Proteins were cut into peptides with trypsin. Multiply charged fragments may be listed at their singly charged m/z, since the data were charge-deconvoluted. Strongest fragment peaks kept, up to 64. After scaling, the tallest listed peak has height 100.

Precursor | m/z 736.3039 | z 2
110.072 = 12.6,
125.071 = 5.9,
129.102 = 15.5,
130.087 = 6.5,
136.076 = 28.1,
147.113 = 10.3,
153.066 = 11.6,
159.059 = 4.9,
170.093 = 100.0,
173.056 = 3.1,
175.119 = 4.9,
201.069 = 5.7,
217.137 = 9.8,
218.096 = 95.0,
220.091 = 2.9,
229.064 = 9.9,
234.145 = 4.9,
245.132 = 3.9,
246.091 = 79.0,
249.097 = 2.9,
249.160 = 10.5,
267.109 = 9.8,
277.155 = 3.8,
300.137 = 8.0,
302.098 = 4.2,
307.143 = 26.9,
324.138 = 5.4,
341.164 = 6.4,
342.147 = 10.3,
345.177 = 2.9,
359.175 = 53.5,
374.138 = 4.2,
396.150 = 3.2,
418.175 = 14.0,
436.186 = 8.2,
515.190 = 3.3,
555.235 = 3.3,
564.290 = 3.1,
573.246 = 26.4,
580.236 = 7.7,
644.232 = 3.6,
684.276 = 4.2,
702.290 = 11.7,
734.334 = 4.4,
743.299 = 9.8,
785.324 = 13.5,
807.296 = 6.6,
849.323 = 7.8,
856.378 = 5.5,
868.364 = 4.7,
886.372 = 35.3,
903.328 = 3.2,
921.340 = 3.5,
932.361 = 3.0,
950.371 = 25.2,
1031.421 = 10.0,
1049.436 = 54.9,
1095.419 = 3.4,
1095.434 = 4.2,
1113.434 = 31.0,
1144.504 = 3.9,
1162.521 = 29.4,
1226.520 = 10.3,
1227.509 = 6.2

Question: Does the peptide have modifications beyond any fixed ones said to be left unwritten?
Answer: Yes. To be listed: oxidation on M6 and carbamidomethylation on C10.

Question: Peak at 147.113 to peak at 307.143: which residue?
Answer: The step is 160.030; cysteine (C) with carbamidomethylation has residue mass 160.031 and matches it.

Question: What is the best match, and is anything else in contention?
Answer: NMLYTM(ox)EHEC(cam)K
Match confidence: confident, 99%

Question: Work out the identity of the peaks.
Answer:
147.113	y1
307.143	y2
436.186	y3
573.246	y4
702.290	y5
849.323	y6
950.371	y7
1113.434	y8
1226.520	y9
246.091	b2
359.175	b3
129.102	y1-H2O
130.087	y1-NH3
418.175	y3-H2O
555.235	y4-H2O
684.276	y5-H2O
785.324	y6-CH4SO
886.372	y7-CH4SO
932.361	y7-H2O
1049.436	y8-CH4SO
1095.419	y8-H2O
1162.521	y9-CH4SO
229.064	b2-NH3
341.164	b3-H2O
342.147	b3-NH3
218.096	a2
217.137	internal ML-CO
245.132	internal ML
249.097	internal EH-H2O
249.160	internal LY-CO
267.109	internal EH
277.155	internal LY
396.150	internal EHE
515.190	internal TM(ox)EH
110.072	H immonium
136.076	Y immonium

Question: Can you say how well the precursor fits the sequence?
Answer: A theoretical m/z of 736.3044 puts the error at -0.6 ppm.